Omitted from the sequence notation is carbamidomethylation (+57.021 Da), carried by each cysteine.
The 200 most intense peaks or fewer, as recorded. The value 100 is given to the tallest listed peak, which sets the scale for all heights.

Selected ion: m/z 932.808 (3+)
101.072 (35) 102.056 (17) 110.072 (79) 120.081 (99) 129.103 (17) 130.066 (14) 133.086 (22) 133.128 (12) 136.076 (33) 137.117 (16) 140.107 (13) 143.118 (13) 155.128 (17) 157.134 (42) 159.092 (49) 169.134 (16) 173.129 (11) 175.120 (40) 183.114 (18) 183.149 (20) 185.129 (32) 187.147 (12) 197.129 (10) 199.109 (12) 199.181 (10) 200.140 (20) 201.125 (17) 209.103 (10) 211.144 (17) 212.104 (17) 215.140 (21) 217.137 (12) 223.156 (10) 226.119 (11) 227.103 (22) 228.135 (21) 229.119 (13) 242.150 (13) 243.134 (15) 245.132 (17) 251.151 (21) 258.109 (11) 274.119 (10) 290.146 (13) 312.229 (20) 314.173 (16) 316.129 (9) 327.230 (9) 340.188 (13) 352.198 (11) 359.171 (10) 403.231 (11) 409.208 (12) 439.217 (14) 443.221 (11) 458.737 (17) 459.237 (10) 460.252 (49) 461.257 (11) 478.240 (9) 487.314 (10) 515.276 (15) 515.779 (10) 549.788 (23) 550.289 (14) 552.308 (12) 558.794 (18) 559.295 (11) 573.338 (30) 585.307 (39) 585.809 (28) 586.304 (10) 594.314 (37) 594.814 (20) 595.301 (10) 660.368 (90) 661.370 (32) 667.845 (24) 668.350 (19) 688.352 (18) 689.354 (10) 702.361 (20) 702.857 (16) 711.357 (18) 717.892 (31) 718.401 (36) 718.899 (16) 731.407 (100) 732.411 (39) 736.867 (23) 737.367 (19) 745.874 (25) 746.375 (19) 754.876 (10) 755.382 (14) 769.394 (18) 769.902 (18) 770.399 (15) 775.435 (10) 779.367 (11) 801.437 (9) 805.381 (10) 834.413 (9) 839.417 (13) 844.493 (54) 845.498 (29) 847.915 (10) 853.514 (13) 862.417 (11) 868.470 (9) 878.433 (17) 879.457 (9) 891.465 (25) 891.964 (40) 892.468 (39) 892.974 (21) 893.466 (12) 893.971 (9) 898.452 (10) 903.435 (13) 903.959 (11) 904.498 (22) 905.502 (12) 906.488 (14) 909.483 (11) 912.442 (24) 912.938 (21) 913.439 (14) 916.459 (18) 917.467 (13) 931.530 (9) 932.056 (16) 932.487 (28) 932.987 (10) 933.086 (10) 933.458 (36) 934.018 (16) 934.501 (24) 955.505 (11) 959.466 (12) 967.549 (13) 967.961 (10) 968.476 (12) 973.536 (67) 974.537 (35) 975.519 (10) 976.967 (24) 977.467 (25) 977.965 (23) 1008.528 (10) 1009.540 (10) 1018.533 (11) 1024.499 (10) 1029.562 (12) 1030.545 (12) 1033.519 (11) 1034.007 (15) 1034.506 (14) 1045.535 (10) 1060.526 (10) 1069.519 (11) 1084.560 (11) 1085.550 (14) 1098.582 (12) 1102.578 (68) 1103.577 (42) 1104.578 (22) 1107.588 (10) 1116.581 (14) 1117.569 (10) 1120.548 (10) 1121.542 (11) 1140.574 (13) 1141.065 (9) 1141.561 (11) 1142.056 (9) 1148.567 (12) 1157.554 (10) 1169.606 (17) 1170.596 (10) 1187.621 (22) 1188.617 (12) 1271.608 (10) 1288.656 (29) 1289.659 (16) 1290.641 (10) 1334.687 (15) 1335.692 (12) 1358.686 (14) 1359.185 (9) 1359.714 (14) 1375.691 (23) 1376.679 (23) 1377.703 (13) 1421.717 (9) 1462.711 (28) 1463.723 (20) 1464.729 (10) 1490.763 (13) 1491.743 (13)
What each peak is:
102.056,imm. E
110.072,imm. H
120.081,imm. F
157.134,LA-28 internal
159.092,imm. W
173.129,LS-28 internal
175.120,y1
183.114,LS-18 internal
185.129,LA internal
187.147,a2
197.129,b2-18
201.125,LS internal
209.103,HA internal
215.140,b2
223.156,HL-28 internal
229.119,LD internal
243.134,EL internal
251.151,HL internal
274.119,SW internal
290.146,y2
314.173,ELA internal
316.129,WE internal
352.198,b3
403.231,y3
443.221,y4-17
458.737,b9^2+
459.237,b9^2+ 13C
460.252,y4
461.257,y4 13C
515.276,b10^2+
515.779,b10^2+ 13C
549.788,b11-18^2+
550.289,b11-18^2+ 13C
558.794,b11^2+
559.295,b11^2+ 13C
573.338,y5
585.307,b12-18^2+
585.809,b12-18^2+ 13C
594.314,b12^2+
594.814,b12^2+ 13C
660.368,y6
661.370,y6 13C
667.845,b13^2+
668.350,b13^2+ 13C
688.352,b7
689.354,b7 13C
702.361,b14-18^2+
702.857,b14-18^2+ 13C
711.357,b14^2+
731.407,y7
732.411,y7 13C
745.874,b15-18^2+
746.375,b15-18^2+ 13C
754.876,b15^2+
755.382,b15^2+ 13C
801.437,b8
844.493,y8
845.498,y8 13C
847.915,b16^2+
898.452,b9-18
903.435,b17-18^2+
912.442,b17^2+
912.938,b17^2+ 13C
913.439,b17^2+ 13C2
916.459,b9
917.467,b9 13C
967.961,b18-18^2+
973.536,y9
974.537,y9 13C
976.967,b18^2+
977.467,b18^2+ 13C
977.965,b18^2+ 13C2
1024.499,b19-18^2+
1084.560,y10-18
1085.550,y10-17
1098.582,b11-18
1102.578,y10
1103.577,y10 13C
1104.578,y10 13C2
1116.581,b11
1169.606,b12-18
1187.621,b12
1188.617,b12 13C
1288.656,y11
1289.659,y11 13C
1334.687,b13
1335.692,b13 13C
1375.691,y12
1421.717,b14
1462.711,y13
1463.723,y13 13C
1464.729,y13 13C2
Call: LTHAGAHLDLSAFSSWEELASLGLDR
ID confidence: very strong
PTMs: none; Theoretical neutral mass: 2795.3879 Da; Bond coverage: 21 of 25; Protein match: Splicing factor 3A subunit 3 (SF3A3, Q12874); Position in protein: 237-262; Species: Homo sapiens; Order not fixed by the main ion series: L1-T2, A4-H7

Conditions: Sample species: Homo sapiens. The method of fragmentation was HCD.